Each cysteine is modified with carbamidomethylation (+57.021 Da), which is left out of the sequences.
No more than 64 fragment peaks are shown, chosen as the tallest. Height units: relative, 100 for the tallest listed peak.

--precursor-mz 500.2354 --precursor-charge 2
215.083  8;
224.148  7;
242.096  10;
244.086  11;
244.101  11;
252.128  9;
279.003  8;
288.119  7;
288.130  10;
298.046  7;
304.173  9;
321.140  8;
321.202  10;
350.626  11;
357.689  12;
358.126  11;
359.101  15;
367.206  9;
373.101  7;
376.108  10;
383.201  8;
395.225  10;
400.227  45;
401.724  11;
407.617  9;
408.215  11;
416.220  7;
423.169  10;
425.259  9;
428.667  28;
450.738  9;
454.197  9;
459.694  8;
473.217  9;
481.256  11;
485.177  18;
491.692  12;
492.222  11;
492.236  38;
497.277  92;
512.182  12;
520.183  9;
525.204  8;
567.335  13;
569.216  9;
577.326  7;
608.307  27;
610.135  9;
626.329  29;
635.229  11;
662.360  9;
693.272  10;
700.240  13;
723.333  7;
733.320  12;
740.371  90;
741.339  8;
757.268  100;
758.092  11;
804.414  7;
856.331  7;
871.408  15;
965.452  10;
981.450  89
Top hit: QMNEPPGAR, probability 0.99
PTMs: none; Molecular formula: C40H66N14O14S; Monoisotopic mass: 998.4604 Da; Mass error: -4.1 ppm; Explained intensity: 32%; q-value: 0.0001; Residues whose order the peaks leave open: P6-R9
Peaks accounted for: 242.096 b2-H2O; 383.201 y4-NH3; 400.227 y4; 485.177 b4-H2O; 497.277 y5; 608.307 y6-H2O; 626.329 y6; 723.333 y7-NH3; 740.371 y7; 871.408 y8

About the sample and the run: Taxonomy: Caulobacter vibrioides NA1000. Recorded for this sample: strain: NA1000; medium: PYE. The peptides result from digestion with trypsin. These spectra were measured on timsTOF Pro.